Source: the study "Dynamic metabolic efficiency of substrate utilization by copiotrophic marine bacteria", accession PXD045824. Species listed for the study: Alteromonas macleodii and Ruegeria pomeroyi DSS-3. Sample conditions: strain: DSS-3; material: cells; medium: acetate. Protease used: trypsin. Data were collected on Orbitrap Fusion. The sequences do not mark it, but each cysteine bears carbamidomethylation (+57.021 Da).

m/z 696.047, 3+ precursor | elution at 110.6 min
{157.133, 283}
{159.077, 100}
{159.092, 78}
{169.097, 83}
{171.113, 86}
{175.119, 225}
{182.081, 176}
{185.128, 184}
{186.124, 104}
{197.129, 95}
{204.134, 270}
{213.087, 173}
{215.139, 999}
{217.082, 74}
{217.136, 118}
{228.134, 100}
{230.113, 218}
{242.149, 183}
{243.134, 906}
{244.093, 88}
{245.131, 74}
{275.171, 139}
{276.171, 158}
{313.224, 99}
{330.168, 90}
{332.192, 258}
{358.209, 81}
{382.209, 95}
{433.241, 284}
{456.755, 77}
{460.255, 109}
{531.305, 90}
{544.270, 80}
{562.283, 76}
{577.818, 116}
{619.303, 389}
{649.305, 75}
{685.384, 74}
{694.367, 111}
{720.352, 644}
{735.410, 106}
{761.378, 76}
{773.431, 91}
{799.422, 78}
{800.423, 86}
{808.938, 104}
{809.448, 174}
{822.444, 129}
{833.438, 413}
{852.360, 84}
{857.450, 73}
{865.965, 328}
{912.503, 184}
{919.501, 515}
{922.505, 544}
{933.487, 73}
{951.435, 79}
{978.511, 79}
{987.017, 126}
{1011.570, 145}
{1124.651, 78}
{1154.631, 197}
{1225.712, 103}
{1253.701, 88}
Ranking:
1. LELNFRPGLNVLTGETGAGK: 99%
Mods: none
Chemical formula: C92H152N26O29
Explained intensity: 63%
Bonds covered: 15 of 19
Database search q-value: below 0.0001
Protein match: DNA repair protein RecN (recN, Q5LU51)
Species: Ruegeria pomeroyi
Neutral mass: 2085.119 Da
Stretches of unproven order: P7-N10, G19-K20
Annotation: 159.077 = int TG; 171.113 = int GL; 186.124 = y2-H2O; 204.134 = y2; 215.139 = a2; 228.134 = int LN; 230.113 = int TGA; 243.134 = b2; 275.171 = y3; 332.192 = y4; 382.209 = int PGLN; 433.241 = y5; 531.305 = int LNFR; 544.270 = y6-H2O; 562.283 = y6; 577.818 = b10++; 619.303 = y7; 720.352 = y8; 735.410 = y15++; 773.431 = b6; 800.423 = y16-NH3++; 808.938 = y16++; 833.438 = y9; 857.450 = y17-NH3++; 865.965 = y17++; 922.505 = y18++; 933.487 = b18-NH3++; 978.511 = y19-NH3++; 987.017 = y19++; 1154.631 = b10; 1225.712 = a11; 1253.701 = b11